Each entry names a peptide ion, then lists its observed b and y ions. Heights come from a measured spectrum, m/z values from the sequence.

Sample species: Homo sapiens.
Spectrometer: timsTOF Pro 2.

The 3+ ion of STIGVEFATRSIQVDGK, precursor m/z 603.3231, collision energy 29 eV
picco 302.171 int. 14 "b3",
picco 319.161 int. 15 "y3",
picco 330.190 int. 3 "y6^2",
picco 359.193 int. 19 "b4",
picco 418.230 int. 23 "y4",
picco 458.261 int. 7 "b5",
picco 502.280 int. 15 "y9^2",
picco 531.783 int. 24 "b10^2",
picco 537.799 int. 19 "y10^2",
picco 546.288 int. 16 "y5",
picco 587.304 int. 15 "b6",
picco 611.333 int. 48 "y11^2",
picco 659.372 int. 5 "y6",
picco 675.854 int. 100 "y12^2",
picco 725.388 int. 19 "y13^2",
picco 745.404 int. 17 "b14^2",
picco 746.404 int. 13 "y7",
picco 753.899 int. 95 "y14^2",
picco 802.918 int. 12 "b15^2",
picco 805.409 int. 12 "b8",
picco 810.441 int. 60 "y15^2",
picco 860.965 int. 11 "y16^2",
picco 1003.553 int. 8 "y9",
picco 1074.590 int. 9 "y10",
picco 1221.659 int. 11 "y11",
picco 1262.674 int. 10 "b12",
picco 1350.701 int. 7 "y12"

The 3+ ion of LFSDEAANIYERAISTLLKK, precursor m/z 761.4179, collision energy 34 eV
picco 261.160 int. 74 "b2",
picco 348.192 int. 26 "b3",
picco 463.219 int. 24 "b4",
picco 592.261 int. 34 "b5",
picco 689.456 int. 41 "y6",
picco 705.338 int. 44 "b12^2",
picco 717.938 int. 37 "y12^2",
picco 734.336 int. 12 "b7",
picco 774.959 int. 37 "y13^2",
picco 802.540 int. 19 "y7",
picco 810.478 int. 39 "y14^2",
picco 845.996 int. 20 "y15^2",
picco 891.439 int. 18 "b16^2",
picco 910.517 int. 27 "y16^2",
picco 968.031 int. 49 "y17^2",
picco 1011.547 int. 100 "y18^2",
picco 1068.570 int. 15 "b19^2",
picco 1085.081 int. 34 "y19^2",
picco 1690.985 int. 3 "y15"

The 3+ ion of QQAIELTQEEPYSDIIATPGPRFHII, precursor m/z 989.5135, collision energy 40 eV
picco 328.162 int. 66 "b3",
picco 441.246 int. 84 "b4",
picco 468.774 int. 94 "y8^2",
picco 519.298 int. 95 "y9^2",
picco 554.817 int. 91 "y10^2",
picco 570.288 int. 60 "b5",
picco 611.359 int. 91 "y11^2",
picco 683.372 int. 51 "b6",
picco 725.414 int. 90 "y13^2",
picco 839.489 int. 50 "y7",
picco 898.988 int. 100 "y16^2",
picco 936.541 int. 65 "y8",
picco 963.510 int. 87 "y17^2",
picco 1028.031 int. 52 "y18^2",
picco 1037.589 int. 53 "y9",
picco 1041.521 int. 42 "b9",
picco 1092.060 int. 58 "y19^2",
picco 1142.584 int. 70 "y20^2",
picco 1170.564 int. 71 "b10",
picco 1221.710 int. 29 "y11",
picco 1263.647 int. 99 "y22^2",
picco 1320.189 int. 91 "y23^2",
picco 1355.708 int. 73 "y24^2",
picco 1361.677 int. 62 "b24^2"

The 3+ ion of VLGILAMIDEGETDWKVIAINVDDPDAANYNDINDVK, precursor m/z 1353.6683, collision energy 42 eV
picco 361.208 int. 79 "y3",
picco 383.265 int. 61 "b4",
picco 496.349 int. 73 "b5",
picco 567.386 int. 44 "b6",
picco 588.335 int. 45 "y5",
picco 698.427 int. 52 "b7",
picco 703.362 int. 59 "y6",
picco 817.405 int. 48 "y7",
picco 1002.961 int. 14 "y18^2",
picco 1038.479 int. 100 "y19^2",
picco 1084.587 int. 94 "b20^2",
picco 1095.021 int. 49 "y20^2",
picco 1112.602 int. 59 "b11",
picco 1165.548 int. 51 "y10",
picco 1191.143 int. 91 "b22^2",
picco 1354.696 int. 97 "b25^2",
picco 1359.156 int. 8 "y24^2",
picco 1448.665 int. 36 "y13",
picco 1563.692 int. 41 "y14"

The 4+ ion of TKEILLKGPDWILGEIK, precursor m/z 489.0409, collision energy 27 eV
picco 260.197 int. 37 "y2",
picco 359.193 int. 44 "b3",
picco 446.261 int. 39 "y4",
picco 472.277 int. 53 "b4",
picco 548.324 int. 62 "b10^2",
picco 559.345 int. 100 "y5",
picco 585.361 int. 46 "b5",
picco 641.364 int. 54 "b11^2",
picco 672.429 int. 47 "y6",
picco 698.445 int. 51 "b6",
picco 826.540 int. 39 "b7",
picco 926.551 int. 38 "y16^2"

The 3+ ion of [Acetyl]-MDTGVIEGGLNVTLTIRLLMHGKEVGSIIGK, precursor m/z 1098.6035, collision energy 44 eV
picco 447.154 int. 77 "b4",
picco 546.223 int. 70 "b5",
picco 659.307 int. 100 "b6",
picco 673.424 int. 37 "y7",
picco 926.545 int. 43 "y17^2",
picco 963.522 int. 46 "b18^2",
picco 1083.146 int. 97 "y20^2",
picco 1225.220 int. 38 "y23^2",
picco 1228.588 int. 73 "b12",
picco 1253.730 int. 55 "y24^2",
picco 1318.252 int. 46 "y25^2",
picco 1360.727 int. 38 "b25^2",
picco 1374.794 int. 64 "y26^2",
picco 1424.328 int. 31 "y27^2",
picco 1543.767 int. 12 "b15"

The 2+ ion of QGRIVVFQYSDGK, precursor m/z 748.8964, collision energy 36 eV
picco 204.134 int. 71 "y2",
picco 319.161 int. 35 "y3",
picco 406.193 int. 100 "y4",
picco 554.341 int. 71 "b5",
picco 569.257 int. 64 "y5",
picco 653.409 int. 49 "b6",
picco 800.478 int. 29 "b7",
picco 928.536 int. 57 "b8",
picco 943.452 int. 68 "y8",
picco 1091.600 int. 24 "b9",
picco 1178.632 int. 63 "b10",
picco 1293.659 int. 55 "b11"

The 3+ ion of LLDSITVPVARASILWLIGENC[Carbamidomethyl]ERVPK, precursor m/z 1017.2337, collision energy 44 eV
picco 342.202 int. 38 "b3",
picco 429.234 int. 53 "b4",
picco 499.335 int. 57 "y4",
picco 544.761 int. 78 "y9^2",
picco 807.427 int. 15 "y13^2",
picco 1088.515 int. 39 "y9",
picco 1154.633 int. 51 "y20^2",
picco 1201.599 int. 25 "y10",
picco 1254.691 int. 37 "y22^2",
picco 1403.768 int. 100 "b25^2",
picco 1412.263 int. 48 "y25^2"

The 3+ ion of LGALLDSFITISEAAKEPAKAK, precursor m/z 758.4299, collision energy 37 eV
picco 242.150 int. 12 "b3",
picco 355.234 int. 25 "b4",
picco 386.240 int. 18 "y7^2",
picco 468.318 int. 17 "b5",
picco 514.335 int. 20 "y5",
picco 565.314 int. 29 "y11^2",
picco 583.345 int. 17 "b6",
picco 621.856 int. 13 "y12^2",
picco 643.377 int. 24 "y6",
picco 672.380 int. 23 "y13^2",
picco 771.472 int. 9 "y7",
picco 802.456 int. 18 "y15^2",
picco 817.445 int. 16 "b8",
picco 842.509 int. 6 "y8",
picco 845.972 int. 17 "y16^2",
picco 903.486 int. 100 "y17^2",
picco 930.529 int. 11 "b9",
picco 960.028 int. 63 "y18^2",
picco 1016.570 int. 16 "y19^2",
picco 1031.577 int. 13 "b10",
picco 1052.088 int. 16 "y20^2",
picco 1080.599 int. 29 "y21^2",
picco 1129.621 int. 32 "y11",
picco 1343.753 int. 17 "y13"

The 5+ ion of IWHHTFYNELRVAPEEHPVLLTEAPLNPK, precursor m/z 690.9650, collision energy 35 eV
picco 244.166 int. 26 "y2",
picco 284.676 int. 30 "y5^2",
picco 300.171 int. 6 "b2",
picco 320.195 int. 10 "y6^2",
picco 358.208 int. 18 "y3",
picco 411.706 int. 18 "b6^2",
picco 435.240 int. 25 "y8^2",
picco 437.230 int. 30 "b3",
picco 471.293 int. 27 "y4",
picco 491.782 int. 11 "y9^2",
picco 493.238 int. 20 "b7^2",
picco 550.259 int. 11 "b8^2",
picco 568.345 int. 100 "y5",
picco 574.288 int. 17 "b4",
picco 614.780 int. 9 "b9^2",
picco 639.382 int. 61 "y6",
picco 646.385 int. 33 "y12^2",
picco 671.322 int. 13 "b10^2",
picco 675.336 int. 11 "b5",
picco 714.914 int. 2 "y13^2",
picco 749.373 int. 23 "b11^2",
picco 768.425 int. 54 "y7",
picco 779.435 int. 9 "y14^2",
picco 798.907 int. 7 "b12^2",
picco 822.405 int. 6 "b6",
picco 834.426 int. 13 "b13^2",
picco 869.473 int. 89 "y8",
picco 882.952 int. 8 "b14^2",
picco 892.483 int. 4 "y16^2",
picco 947.473 int. 22 "b15^2",
picco 982.557 int. 33 "y9",
picco 985.468 int. 2 "b7",
picco 1011.995 int. 30 "b16^2",
picco 1080.524 int. 10 "b17^2",
picco 1095.641 int. 29 "y10",
picco 1178.585 int. 1 "b19^2",
picco 1194.709 int. 10 "y11",
picco 1228.553 int. 4 "b9",
picco 1233.671 int. 4 "y22^2",
picco 1235.127 int. 9 "b20^2",
picco 1291.669 int. 6 "b21^2",
picco 1291.762 int. 10 "y12",
picco 1315.203 int. 10 "y23^2",
picco 1341.637 int. 6 "b10",
picco 1342.193 int. 9 "b22^2",
picco 1428.821 int. 4 "y13",
picco 1596.807 int. 2 "b12"

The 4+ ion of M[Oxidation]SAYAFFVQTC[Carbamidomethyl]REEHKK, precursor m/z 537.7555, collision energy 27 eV
picco 275.208 int. 9 "y2",
picco 306.112 int. 6 "b3",
picco 412.267 int. 12 "y3",
picco 413.730 int. 12 "y6^2",
picco 469.175 int. 5 "b4",
picco 493.745 int. 17 "y7^2",
picco 540.212 int. 17 "b5",
picco 541.309 int. 7 "y4",
picco 544.269 int. 24 "y8^2",
picco 608.299 int. 100 "y9^2",
picco 657.833 int. 88 "y10^2",
picco 670.352 int. 4 "y5",
picco 687.281 int. 20 "b6",
picco 731.367 int. 68 "y11^2",
picco 804.901 int. 47 "y12^2",
picco 826.453 int. 7 "y6",
picco 834.349 int. 4 "b7",
picco 840.420 int. 54 "y13^2",
picco 921.951 int. 12 "y14^2",
picco 933.417 int. 4 "b8",
picco 986.484 int. 4 "y7",
picco 1087.531 int. 5 "y8",
picco 1215.590 int. 5 "y9",
picco 1314.658 int. 4 "y10"

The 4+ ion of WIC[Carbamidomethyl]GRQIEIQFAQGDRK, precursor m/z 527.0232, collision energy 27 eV
picco 302.164 int. 54 "y5^2",
picco 411.217 int. 47 "y7^2",
picco 460.201 int. 37 "b3",
picco 475.246 int. 18 "y8^2",
picco 475.262 int. 39 "y4",
picco 522.258 int. 64 "b8^2",
picco 531.788 int. 60 "y9^2",
picco 578.800 int. 79 "b9^2",
picco 603.321 int. 100 "y5",
picco 652.852 int. 58 "y11^2",
picco 674.358 int. 43 "y6",
picco 716.364 int. 73 "b11^2",
picco 716.881 int. 53 "y12^2",
picco 821.426 int. 45 "y7",
picco 949.485 int. 33 "y8",
picco 1043.509 int. 44 "b8",
picco 1062.569 int. 6 "y9",
picco 1156.593 int. 41 "b9",
picco 1284.652 int. 23 "b10"

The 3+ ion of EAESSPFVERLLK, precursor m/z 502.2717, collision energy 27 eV
picco 379.250 int. 15 "y6^2",
picco 452.784 int. 14 "y7^2",
picco 501.311 int. 100 "y8^2",
picco 529.382 int. 12 "y4",
picco 544.827 int. 29 "y9^2",
picco 588.343 int. 67 "y10^2",
picco 623.309 int. 11 "b11^2",
picco 652.864 int. 36 "y11^2",
picco 658.425 int. 23 "y5",
picco 688.383 int. 7 "y12^2",
picco 757.493 int. 31 "y6",
picco 904.561 int. 18 "y7",
picco 1001.614 int. 8 "y8",
picco 1088.646 int. 12 "y9",
picco 1175.678 int. 6 "y10"